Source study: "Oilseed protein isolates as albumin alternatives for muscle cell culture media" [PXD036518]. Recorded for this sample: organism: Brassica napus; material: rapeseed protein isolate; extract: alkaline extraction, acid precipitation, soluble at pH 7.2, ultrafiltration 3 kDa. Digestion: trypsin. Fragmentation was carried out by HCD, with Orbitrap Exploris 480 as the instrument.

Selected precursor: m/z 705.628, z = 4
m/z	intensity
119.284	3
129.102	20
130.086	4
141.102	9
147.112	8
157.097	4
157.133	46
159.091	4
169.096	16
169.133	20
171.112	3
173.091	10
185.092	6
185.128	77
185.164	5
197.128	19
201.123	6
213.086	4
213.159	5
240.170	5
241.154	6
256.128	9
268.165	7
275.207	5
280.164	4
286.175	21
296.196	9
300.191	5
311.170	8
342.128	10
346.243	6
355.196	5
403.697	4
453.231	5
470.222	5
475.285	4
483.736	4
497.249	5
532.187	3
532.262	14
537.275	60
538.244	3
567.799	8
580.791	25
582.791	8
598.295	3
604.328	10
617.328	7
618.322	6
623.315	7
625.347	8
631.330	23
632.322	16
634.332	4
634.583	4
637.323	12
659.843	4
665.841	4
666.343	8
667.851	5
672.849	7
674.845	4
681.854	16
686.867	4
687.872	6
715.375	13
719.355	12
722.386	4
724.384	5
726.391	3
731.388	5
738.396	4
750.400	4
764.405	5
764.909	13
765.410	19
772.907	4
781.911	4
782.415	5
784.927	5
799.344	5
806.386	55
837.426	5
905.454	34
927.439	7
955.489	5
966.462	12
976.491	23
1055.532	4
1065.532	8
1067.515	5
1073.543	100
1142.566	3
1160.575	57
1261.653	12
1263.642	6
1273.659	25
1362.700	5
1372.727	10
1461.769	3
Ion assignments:
y1: 147.112
y2: 275.207
y3: 346.243
y4: 475.285
y5: 604.328
y6: 719.355
y7: 806.386
y7(2+): 403.697
y8: 905.454
y8(2+): 453.231
y9: 976.491
y10: 1073.543
y10(2+): 537.275
y11: 1160.575
y11(2+): 580.791
y12: 1273.659
y13: 1372.727
y13(2+): 686.867
y15(2+): 784.927
y18(2+): 955.489
y23(4+): 634.332
b2: 185.128
b3: 286.175
b7: 782.415
b12(2+): 674.845
b13(2+): 724.384
y1-H2O: 129.102
y1-NH3: 130.086
y10-H2O: 1055.532
y11-H2O: 1142.566
b3-H2O: 268.165
b7-H2O: 764.405
b12-H2O(2+): 665.841
b13-H2O(2+): 715.375
b14-H2O(2+): 764.909
a2: 157.133
PA-CO internal: 141.102
SP-CO internal: 157.097
PA internal: 169.096
PV-CO internal: 169.133
AV internal: 171.112
AT internal: 173.091
SP internal: 185.092
VI-CO internal: 185.164
PV internal: 197.128
IS internal: 201.123
PD internal: 213.086
VI internal: 213.159
SPA internal: 256.128
PVV internal: 296.196
VIS internal: 300.191
PVN internal: 311.170
PDE internal: 342.128
SPAV internal: 355.196
KPDE internal: 470.222
PVNW internal: 497.249
PVNWK internal: 625.347
imm(W): 159.091
y23(4+)+i: 634.583
b14-H2O(2+)+i: 765.410
Top candidate: IATPVNWKPDEPVVISPAVSDEEAKK [firm]
Mods: none | Molecular formula: C127H203N31O41 | Calculated monoisotopic mass: 2818.4753 Da | Intensity explained: 76% | Bond coverage: 19 of 25 | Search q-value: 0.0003 | Measured neutral mass: 2818.483 Da